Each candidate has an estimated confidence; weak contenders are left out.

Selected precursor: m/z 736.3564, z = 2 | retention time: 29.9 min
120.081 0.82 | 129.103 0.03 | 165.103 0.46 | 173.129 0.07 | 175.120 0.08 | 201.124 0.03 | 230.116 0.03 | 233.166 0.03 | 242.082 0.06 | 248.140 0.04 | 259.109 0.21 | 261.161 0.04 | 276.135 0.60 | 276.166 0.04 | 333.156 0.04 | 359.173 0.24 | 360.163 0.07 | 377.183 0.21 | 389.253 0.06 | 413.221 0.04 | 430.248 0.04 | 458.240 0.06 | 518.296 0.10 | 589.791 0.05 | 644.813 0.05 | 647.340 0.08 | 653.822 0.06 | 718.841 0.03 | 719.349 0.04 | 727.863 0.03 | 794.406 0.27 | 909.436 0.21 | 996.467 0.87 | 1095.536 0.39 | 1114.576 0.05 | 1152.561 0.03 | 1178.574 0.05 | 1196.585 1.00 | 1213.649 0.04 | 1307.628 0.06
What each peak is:
175.120,y(1)
276.166,y(2)
389.253,y(3)
518.296,y(4)
647.340,y(5)
794.406,y(6)
909.436,y(7)
996.467,y(8)
1095.536,y(9)
1196.585,y(10)
276.135,b(2)
377.183,b(3)
1178.574,y(10)-18
589.791,y(10)-18^2
1307.628,y(11)-17
653.822,y(11)-18^2
259.109,b(2)-17
359.173,b(3)-18
458.240,b(4)-18
248.140,a(2)
173.129,internal TV-28
201.124,internal TV
230.116,internal QT
120.081,immonium F
Assignment: FQTVSDFEEITR
How sure: fairly confident, 90%
Other contenders: nothing close
Theoretical neutral mass: 1470.6991 Da; Backbone bonds with an ion: 10 of 11; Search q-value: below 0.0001; Protein: Large ribosomal subunit protein uL2 (rplB, Q72CH7); Residues: 15-26

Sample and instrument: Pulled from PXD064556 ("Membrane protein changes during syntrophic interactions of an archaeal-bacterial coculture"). The study's record names Nitratidesulfovibrio vulgaris str. Hildenborough and Methanococcus maripaludis S2. The sample: material: whole cells; medium: CCMA medium, anaerobic, 37 °C; time: stationary phase. Protease for the digest: trypsin. The fragmentation method was HCD, and the measurements were made on Orbitrap Exploris 480.